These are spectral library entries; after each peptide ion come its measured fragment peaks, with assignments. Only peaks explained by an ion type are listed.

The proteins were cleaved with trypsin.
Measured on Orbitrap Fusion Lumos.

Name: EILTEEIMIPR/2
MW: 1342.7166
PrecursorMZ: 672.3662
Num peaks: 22
175.12 97 y1
215.14 686 a2
225.12 53 b2-H2O
231.10 61 internal TE
243.13 287 b2
255.15 106 y2-NH3
272.17 322 y2
338.21 43 b3-H2O
360.14 87 internal TEE
385.26 135 y3
439.25 80 b4-H2O
473.22 85 internal LTEE
516.30 280 y4
568.30 35 b5-H2O
629.38 352 y5
697.34 39 b6-H2O
758.42 526 y6
869.45 80 y7-H2O
887.47 600 y7
988.51 999 y8
1083.59 54 y9-H2O
1101.60 759 y9
Posterior probability: 0.99

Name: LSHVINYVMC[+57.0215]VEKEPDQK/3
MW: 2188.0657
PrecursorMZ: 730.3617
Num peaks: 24
129.10 888 y1-H2O
130.09 234 y1-NH3
133.04 273 imm. C(cam)
136.08 619 imm. Y
147.11 305 y1
201.12 408 b2
228.13 345 internal IN
229.12 389 internal VE
257.16 506 y2-H2O
258.14 693 y2-NH3
275.17 420 y2
320.17 281 b3-H2O
338.18 999 b3
437.25 571 b4
484.24 284 internal EKEP
487.25 946 y4
598.28 317 y5-H2O
664.38 398 b6
744.39 361 y6
827.44 814 b7
873.42 619 y7
926.50 429 b8
1132.52 242 y9
1263.56 366 y10
Posterior probability: 0.99

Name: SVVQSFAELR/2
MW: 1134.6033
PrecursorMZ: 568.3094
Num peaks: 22
120.08 33 imm. F
159.11 457 a2
175.12 87 y1
187.11 381 b2
201.09 18 internal AE
228.13 129 internal VQ
271.18 28 y2-NH3
286.18 57 b3
288.20 177 y2
315.17 27 internal VQS
416.72 101 y7-H2O(2+)
435.19 23 internal SFAE
488.28 154 y4
635.35 238 y5
704.37 25 y6-H2O
705.36 22 y6-NH3
722.39 999 y6
832.43 93 y7-H2O
833.42 288 y7-NH3
850.44 757 y7
931.50 39 y8-H2O
949.51 644 y8
Posterior probability: 0.99